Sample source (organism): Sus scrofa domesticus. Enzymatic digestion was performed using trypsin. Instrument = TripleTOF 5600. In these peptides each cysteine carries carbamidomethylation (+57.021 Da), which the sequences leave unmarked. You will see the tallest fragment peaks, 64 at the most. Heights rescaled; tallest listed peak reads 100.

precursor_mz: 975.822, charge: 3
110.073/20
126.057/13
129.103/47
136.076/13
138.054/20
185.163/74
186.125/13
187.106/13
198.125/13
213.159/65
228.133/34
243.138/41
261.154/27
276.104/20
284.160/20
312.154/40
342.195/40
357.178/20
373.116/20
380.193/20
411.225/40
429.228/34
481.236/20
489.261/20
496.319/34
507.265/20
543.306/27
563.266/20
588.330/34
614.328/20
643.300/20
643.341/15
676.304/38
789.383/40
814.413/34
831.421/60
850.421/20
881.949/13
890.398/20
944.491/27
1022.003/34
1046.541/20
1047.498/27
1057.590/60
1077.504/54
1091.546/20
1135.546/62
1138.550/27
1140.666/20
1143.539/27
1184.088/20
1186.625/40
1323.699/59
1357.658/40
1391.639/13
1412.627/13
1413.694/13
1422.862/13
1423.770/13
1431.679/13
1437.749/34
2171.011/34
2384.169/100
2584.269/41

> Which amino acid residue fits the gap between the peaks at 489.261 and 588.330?
The step is 99.069; valine (V) has residue mass 99.068 and matches it.

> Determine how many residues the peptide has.
It contains 25 residues.

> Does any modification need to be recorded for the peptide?
Yes. Mods: oxidation on M9.

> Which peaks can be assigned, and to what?
110.073: immonium H
129.103: y1-H2O
185.163: a2
213.159: b2
228.133: IN internal
261.154: y2
357.178: LNE internal
380.193: LHE internal
411.225: b4-H2O
429.228: b4
481.236: TLHE internal
489.261: y4
588.330: y5
831.421: y7
881.949: y15-H2O++
944.491: y8
1022.003: y17++
1057.590: y9
1077.504: y18-NH3++
1135.546: y19++
1186.625: y10
1323.699: y11
1413.694: y24++
2171.011: y18
2384.169: y20
2584.269: y22

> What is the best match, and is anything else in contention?
VLESINVQM(ox)DENTLHEILNEVDLNK (0.99)

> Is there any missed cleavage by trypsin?
Missed sites: 0.